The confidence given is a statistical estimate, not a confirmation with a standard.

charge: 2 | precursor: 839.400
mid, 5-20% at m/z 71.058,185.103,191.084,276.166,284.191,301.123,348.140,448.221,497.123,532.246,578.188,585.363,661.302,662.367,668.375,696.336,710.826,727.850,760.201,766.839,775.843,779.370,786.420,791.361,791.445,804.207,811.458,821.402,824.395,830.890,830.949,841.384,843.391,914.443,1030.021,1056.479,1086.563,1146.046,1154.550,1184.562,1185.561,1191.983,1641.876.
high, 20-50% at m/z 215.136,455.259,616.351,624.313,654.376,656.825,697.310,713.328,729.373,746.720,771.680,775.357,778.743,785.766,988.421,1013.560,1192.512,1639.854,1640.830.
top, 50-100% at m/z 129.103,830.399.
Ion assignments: 129.103 (y1-H2O), 191.084 (a2), 348.140 (b3-H2O), 585.363 (y5), 656.825 (y11++), 830.399 (precursor-H2O++), 830.890 (precursor-NH3++), 1184.562 (y10), 1185.561 (y10 13C), 1192.512 (b10)
Peptide: MSFKPVYSDVPIEK plus a potassium ion in place of a proton (+37.956 Da), site not determined
How sure: 40%
Competing matches: none of these (60%)

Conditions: enzyme=trypsin. The technique used to fragment the peptides was CID.